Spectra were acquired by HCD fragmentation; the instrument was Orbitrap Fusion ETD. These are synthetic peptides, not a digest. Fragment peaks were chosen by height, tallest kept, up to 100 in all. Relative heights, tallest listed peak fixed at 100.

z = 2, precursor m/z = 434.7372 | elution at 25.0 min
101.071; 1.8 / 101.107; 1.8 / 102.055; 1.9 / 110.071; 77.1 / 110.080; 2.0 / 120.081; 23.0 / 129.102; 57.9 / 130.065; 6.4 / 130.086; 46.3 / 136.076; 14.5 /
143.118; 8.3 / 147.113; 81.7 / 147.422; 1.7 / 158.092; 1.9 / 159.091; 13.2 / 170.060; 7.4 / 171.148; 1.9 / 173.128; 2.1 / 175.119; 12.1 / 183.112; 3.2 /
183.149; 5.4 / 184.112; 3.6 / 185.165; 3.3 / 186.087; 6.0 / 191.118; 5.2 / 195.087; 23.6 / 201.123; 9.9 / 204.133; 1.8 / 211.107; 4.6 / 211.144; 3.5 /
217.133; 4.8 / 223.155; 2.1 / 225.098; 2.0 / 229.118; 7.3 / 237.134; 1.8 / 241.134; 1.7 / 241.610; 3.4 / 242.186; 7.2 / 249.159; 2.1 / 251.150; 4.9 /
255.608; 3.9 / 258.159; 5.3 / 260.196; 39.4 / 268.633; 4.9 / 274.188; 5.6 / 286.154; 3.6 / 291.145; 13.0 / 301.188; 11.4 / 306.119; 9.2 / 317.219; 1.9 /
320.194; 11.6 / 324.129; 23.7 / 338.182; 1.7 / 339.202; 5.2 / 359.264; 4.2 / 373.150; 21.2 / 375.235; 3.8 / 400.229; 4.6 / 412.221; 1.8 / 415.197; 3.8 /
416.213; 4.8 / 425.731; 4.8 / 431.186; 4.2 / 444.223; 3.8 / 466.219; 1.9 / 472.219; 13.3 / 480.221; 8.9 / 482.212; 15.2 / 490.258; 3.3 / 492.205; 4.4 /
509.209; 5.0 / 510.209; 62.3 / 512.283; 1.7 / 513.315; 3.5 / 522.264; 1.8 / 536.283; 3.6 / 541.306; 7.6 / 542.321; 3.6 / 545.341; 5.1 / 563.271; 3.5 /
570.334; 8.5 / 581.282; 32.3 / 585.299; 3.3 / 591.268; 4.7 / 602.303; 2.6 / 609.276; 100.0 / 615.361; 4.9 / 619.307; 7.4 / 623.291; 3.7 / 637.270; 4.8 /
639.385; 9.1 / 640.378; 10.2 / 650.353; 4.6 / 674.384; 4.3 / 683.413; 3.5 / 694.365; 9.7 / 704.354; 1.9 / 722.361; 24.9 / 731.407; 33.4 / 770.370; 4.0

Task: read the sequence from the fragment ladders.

Precursor at m/z 434.7372 and 2+, hence neutral mass 867.460 Da.

y series | from C-terminus | start H2O + H+ (19.018):
y1 147.113: +128.095 = K
y2 260.196: +113.083 = L/I
y3 359.264: +99.068 = V
y4 545.341: +186.077 = W
y5 674.384: +129.043 = E
y6 731.407: +57.023 = G
What remains between the final y ion and the whole peptide (MH+)? 137.06 = H

Beginning at a proton (1.007), read the b ions from the N-terminus:
b2 195.087: +194.080 = possibly G + H
b3 324.129: +129.042 = E
b4 510.209: +186.080 = W
b5 609.276: +99.067 = V
b6 722.361: +113.085 = L/I
Beyond the last b ion, up to the whole peptide (MH+, less water): 128.10 = K

HGEWVLK, calculated mass 867.460 Da, is the peptide that was matched. Note that the steps do not separate L from I.

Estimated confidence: 0.99
Ions assigned:
609.276: b5+
147.113: y1+
110.071: immonium H
510.209: b4+
129.102: y1-H2O+
130.086: y1-NH3+
260.196: y2+
731.407: y6+
581.282: a5+
722.361: b6+
324.129: b3+
195.087: b2+
373.150: int. GEW
482.212: a4+
472.219: int. GEWV
159.091: immonium W
694.365: a6+
306.119: b3-H2O+
242.186: y2-H2O+
258.159: int. WV-CO
545.341: y4+
425.731: precursor-H2O++
591.268: b5-H2O+
674.384: y5+
359.264: y3+
255.608: b4++
415.197: int. EWV
286.154: int. WV
704.354: b6-H2O+
102.055: immonium E
101.107: immonium K